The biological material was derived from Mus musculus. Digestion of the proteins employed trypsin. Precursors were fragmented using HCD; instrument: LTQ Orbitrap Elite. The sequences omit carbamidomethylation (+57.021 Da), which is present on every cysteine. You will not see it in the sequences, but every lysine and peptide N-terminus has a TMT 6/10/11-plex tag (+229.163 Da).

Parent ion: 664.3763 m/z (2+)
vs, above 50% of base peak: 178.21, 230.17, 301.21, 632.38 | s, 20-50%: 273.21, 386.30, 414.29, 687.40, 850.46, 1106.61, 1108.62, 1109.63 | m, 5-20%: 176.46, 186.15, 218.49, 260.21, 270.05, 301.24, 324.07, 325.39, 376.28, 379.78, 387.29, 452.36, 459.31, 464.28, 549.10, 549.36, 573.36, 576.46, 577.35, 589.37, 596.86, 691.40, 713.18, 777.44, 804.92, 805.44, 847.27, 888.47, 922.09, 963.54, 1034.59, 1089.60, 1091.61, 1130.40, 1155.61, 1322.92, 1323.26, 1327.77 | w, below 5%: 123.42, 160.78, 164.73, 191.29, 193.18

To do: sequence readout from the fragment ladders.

Precursor m/z 664.3763, charge 2+, neutral mass 1326.738 Da.

Reading the b ions from the N-terminus, with a proton (1.007) as the start:
b1 301.21: +300.20 = A with the terminal +229.16
b2 414.29: +113.08 = L/I
b3 577.35: +163.06 = Y
b4 691.40: +114.05 = N
b5 805.44: +114.04 = N
MH+ less water exceeds the last b ion by 504.29, corresponding to maybe K(+229.16) + M(+15.99); order not shown

So far the sequence reads ALYNN[504.29], with masses in place of the unread parts. L = Leu or Ile.

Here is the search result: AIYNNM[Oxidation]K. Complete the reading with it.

M[Oxidation]K[TMT6plex] weighs 504.293, for the gap of 504.29.
Total: 1326.737 Da calculated, 1326.738 Da from the precursor.

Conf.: 0.99
Assignments:
  230.17 whole tag
  273.21 a1+
  301.21 b1+
  376.28 y1+
  386.30 a2+
  414.29 b2+
  459.31 y2-CH4SO+
  549.36 a3+
  573.36 y3-CH4SO+
  577.35 b3+
  632.38 precursor-CH4SO++
  687.40 y4-CH4SO+
  691.40 b4+
  777.44 a5+
  805.44 b5+
  850.46 y5-CH4SO+
  888.47 b6-CH4SO+
  963.54 y6-CH4SO+